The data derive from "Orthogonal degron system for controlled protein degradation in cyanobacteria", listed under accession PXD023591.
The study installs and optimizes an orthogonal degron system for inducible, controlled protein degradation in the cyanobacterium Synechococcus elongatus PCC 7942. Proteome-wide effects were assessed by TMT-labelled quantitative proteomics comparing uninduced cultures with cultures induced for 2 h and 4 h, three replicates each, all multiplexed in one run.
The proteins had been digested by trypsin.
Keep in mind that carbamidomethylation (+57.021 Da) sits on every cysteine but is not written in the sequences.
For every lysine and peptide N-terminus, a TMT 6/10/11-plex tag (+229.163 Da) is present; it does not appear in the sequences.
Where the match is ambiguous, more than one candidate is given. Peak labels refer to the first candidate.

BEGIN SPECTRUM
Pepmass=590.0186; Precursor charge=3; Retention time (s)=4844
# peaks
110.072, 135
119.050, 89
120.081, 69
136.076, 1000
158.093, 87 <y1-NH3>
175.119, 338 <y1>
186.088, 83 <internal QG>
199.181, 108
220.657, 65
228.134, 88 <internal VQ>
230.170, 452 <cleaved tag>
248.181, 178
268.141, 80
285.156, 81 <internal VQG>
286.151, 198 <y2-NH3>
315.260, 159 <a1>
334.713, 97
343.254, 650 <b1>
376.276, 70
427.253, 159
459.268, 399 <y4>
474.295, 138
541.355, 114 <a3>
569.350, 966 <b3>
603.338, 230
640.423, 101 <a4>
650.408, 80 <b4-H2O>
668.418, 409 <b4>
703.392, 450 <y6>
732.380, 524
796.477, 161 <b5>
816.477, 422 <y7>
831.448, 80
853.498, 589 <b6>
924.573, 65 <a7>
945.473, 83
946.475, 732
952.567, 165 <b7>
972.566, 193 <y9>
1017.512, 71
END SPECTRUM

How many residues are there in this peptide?
The peptide is 14 residues long.

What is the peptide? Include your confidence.
LPEVQGVLIMGVQR, 99%

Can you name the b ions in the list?
b1, b3, b4, b5, b6 and b7.

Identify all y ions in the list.
y1, y4, y6, y7 and y9.

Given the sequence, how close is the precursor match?
The error is +3.4 ppm, given a calculated m/z of 590.0166.